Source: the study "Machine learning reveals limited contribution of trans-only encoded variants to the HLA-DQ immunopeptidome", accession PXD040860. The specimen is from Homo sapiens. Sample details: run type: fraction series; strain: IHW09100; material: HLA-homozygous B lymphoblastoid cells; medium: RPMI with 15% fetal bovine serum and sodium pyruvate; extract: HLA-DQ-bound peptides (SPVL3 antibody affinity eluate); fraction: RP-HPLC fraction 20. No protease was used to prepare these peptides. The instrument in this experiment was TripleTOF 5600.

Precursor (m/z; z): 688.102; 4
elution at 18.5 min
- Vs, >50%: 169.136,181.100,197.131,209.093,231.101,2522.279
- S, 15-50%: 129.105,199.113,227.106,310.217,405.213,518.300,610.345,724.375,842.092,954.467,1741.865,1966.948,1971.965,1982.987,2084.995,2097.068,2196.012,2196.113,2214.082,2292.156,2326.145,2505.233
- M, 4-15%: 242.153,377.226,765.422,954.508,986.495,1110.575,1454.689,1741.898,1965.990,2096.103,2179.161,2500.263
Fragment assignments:
* 169.136 = internal PV-CO
* 197.131 = internal PV
* 199.113 = a2
* 209.093 = b2-H2O
* 227.106 = b2
* 231.101 = y2
* 242.153 = internal IQ
* 310.217 = internal PVI
* 405.213 = b4-H2O
* 518.300 = b5-H2O
* 610.345 = internal PRQID
* 724.375 = internal PRQIDN
* 954.467 = y8
* 986.495 = y16++
* 1454.689 = y12
* 1971.965 = y16
* 2196.113 = y18-H2O
* 2214.082 = y18
* 2505.233 = y21-H2O
Ranked matches: {"EPPVIQNPEYKGEWKPRQIDNPD": 0.90}
Modifications: none | Explained intensity: 59% | Source protein: Calreticulin (CALR, P27797) | Protein positions: 262-284 | Taxon: Homo sapiens | Measured neutral mass: 2748.379 Da